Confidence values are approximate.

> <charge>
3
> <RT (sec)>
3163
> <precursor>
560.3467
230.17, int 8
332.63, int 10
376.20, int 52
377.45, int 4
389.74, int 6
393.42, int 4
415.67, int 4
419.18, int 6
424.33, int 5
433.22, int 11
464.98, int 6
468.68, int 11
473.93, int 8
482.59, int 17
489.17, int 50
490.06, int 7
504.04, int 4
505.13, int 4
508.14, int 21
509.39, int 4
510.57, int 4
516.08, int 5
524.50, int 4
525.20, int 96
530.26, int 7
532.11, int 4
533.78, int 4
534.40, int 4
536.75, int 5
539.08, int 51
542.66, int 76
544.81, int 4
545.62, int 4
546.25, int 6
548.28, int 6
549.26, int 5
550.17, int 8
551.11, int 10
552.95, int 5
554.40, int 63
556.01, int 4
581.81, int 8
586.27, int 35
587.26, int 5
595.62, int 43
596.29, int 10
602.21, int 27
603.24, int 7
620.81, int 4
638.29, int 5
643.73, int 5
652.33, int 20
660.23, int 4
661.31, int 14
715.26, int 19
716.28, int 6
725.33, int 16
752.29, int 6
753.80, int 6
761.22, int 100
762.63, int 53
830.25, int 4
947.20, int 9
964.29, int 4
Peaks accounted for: 376.20 y1, 433.22 y5^2, 482.59 y6^2, 489.17 y2, 490.06 y2+i, 539.08 y7^2, 554.40 p-18^3, 595.62 b8^2, 602.21 b3, 603.24 b3+i, 652.33 y3
Assignment: [TMT6plex]-RDTNVLVYIK[TMT6plex], tentative, 55%; alternatively [TMT6plex]-YLELGITQRK[TMT6plex], speculative, 5%
Measured neutral mass: 1678.018 Da

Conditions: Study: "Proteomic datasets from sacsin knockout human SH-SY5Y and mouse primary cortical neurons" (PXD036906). The specimen is from Mus musculus. Enzymatic digestion was performed using trypsin. Fragmentation was carried out by CID. Fragment masses are of low resolution, good to about 0.5 m/z.